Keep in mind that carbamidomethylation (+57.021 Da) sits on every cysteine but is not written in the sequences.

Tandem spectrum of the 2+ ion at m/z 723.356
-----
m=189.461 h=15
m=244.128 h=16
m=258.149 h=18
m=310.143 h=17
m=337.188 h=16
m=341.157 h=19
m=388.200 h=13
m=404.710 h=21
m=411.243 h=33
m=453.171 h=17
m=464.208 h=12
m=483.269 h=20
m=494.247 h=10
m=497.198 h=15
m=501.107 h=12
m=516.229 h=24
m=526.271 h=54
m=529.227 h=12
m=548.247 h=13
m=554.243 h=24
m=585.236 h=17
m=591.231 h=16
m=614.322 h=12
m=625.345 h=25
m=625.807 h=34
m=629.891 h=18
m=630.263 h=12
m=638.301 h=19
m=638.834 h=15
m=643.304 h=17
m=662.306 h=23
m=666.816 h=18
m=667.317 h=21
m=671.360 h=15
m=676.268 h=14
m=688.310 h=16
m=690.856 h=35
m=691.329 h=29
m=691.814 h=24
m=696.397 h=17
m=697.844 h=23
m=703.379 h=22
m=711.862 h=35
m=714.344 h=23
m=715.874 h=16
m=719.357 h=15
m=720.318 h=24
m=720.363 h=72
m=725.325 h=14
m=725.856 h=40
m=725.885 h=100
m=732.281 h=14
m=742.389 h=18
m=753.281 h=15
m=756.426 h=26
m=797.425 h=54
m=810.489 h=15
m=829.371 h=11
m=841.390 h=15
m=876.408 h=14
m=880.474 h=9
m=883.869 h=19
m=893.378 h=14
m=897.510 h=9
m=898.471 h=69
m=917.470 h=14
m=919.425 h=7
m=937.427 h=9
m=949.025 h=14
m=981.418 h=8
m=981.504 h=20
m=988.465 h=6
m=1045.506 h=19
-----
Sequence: IGTEM(ox)TATVDHVR, 99%
PTMs: oxidation on M5 | Molecular formula: C59H100N18O22S | Monoisotopic mass: 1444.6980 Da | Bond coverage: 9 of 12 | Measured neutral mass: 1444.697 Da | Order not fixed by the main ion series: T3-E4, H11-R13
Labelled peaks:
411.243 y3
526.271 y4
625.345 y5
638.301 y11++
666.816 y12++
667.317 y12++ iso1
714.344 parent-H2O++
720.318 b7
797.425 y7
880.474 y8-H2O
898.471 y8
981.504 y9-CH4SO
1045.506 y9

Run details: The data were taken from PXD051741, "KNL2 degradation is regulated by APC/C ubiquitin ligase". Sample origin: Arabidopsis thaliana. The digesting enzyme was trypsin. The mass spectrometer used for acquisition was maXis.